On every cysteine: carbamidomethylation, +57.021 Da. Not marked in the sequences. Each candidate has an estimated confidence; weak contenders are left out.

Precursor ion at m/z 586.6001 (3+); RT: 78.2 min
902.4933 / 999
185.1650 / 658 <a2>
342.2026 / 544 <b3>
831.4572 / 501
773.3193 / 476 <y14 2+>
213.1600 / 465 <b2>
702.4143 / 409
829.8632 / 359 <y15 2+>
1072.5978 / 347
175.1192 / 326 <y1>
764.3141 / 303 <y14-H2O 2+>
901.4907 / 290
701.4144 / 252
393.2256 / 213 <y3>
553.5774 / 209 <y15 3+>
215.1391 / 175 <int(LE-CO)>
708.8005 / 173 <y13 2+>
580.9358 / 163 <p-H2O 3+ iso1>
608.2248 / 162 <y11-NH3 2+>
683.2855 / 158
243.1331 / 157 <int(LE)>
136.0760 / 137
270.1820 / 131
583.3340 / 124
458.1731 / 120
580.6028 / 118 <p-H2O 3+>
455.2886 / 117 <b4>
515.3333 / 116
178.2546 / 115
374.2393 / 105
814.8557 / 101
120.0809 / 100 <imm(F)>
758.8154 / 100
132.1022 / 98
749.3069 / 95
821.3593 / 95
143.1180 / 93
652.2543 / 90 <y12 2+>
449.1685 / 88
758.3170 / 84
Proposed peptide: VLELANPSMGAEDFAR with a calcium ion in place of two protons (+37.947 Da) (unlocalised)
Match probability: 0.40
Alternative assignments: none in contention
Neutral mass: 1756.778 Da

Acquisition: Taxon: Moorella thermoacetica ATCC 39073. Experimental condition: strain: ATCC 39073. Proteolytic enzyme: trypsin. For these measurements the instrument was Orbitrap Fusion Lumos and fragmentation was done by HCD.